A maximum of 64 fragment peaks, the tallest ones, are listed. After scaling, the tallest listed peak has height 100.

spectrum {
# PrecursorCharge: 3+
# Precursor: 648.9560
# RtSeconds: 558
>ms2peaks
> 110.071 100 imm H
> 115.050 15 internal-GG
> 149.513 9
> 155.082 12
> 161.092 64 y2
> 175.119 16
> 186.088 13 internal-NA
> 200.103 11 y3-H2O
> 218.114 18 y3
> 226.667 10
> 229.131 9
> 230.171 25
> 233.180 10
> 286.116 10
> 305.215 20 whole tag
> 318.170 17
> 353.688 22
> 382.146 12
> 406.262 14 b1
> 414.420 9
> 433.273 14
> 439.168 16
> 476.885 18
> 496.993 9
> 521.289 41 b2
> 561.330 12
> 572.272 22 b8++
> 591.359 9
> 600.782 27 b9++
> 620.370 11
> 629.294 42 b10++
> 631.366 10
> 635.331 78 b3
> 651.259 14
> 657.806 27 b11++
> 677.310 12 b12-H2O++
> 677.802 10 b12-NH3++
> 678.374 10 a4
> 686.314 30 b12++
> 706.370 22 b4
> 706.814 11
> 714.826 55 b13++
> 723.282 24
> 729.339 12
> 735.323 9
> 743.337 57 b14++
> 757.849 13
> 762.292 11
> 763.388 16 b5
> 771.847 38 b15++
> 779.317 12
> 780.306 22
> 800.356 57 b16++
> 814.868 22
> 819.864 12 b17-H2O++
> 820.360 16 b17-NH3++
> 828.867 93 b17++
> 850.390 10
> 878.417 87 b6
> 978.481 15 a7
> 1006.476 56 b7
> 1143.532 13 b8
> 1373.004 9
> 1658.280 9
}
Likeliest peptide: [TMTpro]-TDNAGDQHGGGGGGGGGAGAA (0.99)
Mods: a TMTpro tag on the N-terminus
Error: -9.3 ppm
Matched intensity: 71%
Backbone bonds with an ion: 19 of 20
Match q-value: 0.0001
Source protein: Heterogeneous nuclear ribonucleoprotein L (HNRNPL, P14866)
Protein's organism: Homo sapiens
Order taken from the database: none

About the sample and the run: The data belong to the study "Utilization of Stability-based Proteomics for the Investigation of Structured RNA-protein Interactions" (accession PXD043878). Sample from Homo sapiens. Cleaved with trypsin. For these measurements the instrument was Orbitrap Exploris 480 and fragmentation was done by HCD.